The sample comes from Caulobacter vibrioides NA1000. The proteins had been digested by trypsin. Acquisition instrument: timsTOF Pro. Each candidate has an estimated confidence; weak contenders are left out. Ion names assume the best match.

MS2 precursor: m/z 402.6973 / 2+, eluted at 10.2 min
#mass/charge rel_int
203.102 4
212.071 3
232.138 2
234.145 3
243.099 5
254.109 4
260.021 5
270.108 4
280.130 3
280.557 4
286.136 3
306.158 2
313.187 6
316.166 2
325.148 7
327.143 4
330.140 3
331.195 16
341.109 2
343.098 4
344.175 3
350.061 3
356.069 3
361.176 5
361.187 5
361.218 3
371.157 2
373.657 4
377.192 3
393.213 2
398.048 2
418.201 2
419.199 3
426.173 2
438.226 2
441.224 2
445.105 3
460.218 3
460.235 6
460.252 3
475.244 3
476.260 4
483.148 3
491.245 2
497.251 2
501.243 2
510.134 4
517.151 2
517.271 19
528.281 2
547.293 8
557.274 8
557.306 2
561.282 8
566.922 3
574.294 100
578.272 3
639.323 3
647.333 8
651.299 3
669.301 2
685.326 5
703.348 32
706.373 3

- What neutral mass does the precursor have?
  803.380 Da, which is the difference m/z − 1.00728 multiplied by 2.

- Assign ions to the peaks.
  203.10 -> a2+; 232.14 -> y2+; 270.11 -> b3-H2O+; 361.19 -> y3+; 460.25 -> y4+; 517.27 -> y5+; 557.27 -> y6-NH3+; 574.29 -> y6+; 685.33 -> y7-H2O+; 703.35 -> y7+

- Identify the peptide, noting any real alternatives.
  TEGGVEGR
Assignment confidence: almost certain, 99%
Could also be: n/a

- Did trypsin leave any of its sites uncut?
  Count: 0.

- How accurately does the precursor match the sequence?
  The calculated value is m/z 402.6959, and the resulting error is +3.4 ppm.

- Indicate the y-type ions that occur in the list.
  y2, y3, y4, y5, y6 and y7.

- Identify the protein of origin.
  Alpha2 macroglobulin domain-containing extracellular protein (CCNA_03686, A0A0H3CDR9), residues 437 to 444.